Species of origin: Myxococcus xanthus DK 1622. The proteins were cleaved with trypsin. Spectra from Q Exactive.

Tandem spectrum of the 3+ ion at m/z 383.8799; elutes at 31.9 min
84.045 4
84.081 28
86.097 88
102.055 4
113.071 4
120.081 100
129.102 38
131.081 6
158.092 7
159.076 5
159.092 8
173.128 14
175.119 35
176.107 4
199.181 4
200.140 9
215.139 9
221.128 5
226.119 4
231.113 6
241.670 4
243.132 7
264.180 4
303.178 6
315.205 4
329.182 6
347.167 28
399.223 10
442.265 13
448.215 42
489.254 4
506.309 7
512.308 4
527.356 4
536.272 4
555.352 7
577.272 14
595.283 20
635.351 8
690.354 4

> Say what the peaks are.
y1+ 175.119, y3+ 347.167, y4+ 448.215, y5+ 595.283, b2+ 200.140, b3+ 329.182, b4+ 442.265, b5+ 555.352, y1-NH3+ 158.092, y5-H2O+ 577.272, y6-H2O+ 690.354, a5+ 527.356, int TG-CO 131.081, int TG 159.076, int EL-CO 215.139, int EL 243.132, Imm-E-H2O 84.045, Imm-K-NH3 84.081, Imm-L/I 86.097, Imm-E 102.055, Imm-F 120.081

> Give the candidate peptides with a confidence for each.
AKELIFTGDR, probability 99%

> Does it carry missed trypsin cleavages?
The enzyme failed to cut after K2, giving a count of 1.

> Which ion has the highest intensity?
mz=120.081; ion=Imm-F; description=the immonium ion of phenylalanine

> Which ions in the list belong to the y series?
y1, y3, y4 and y5.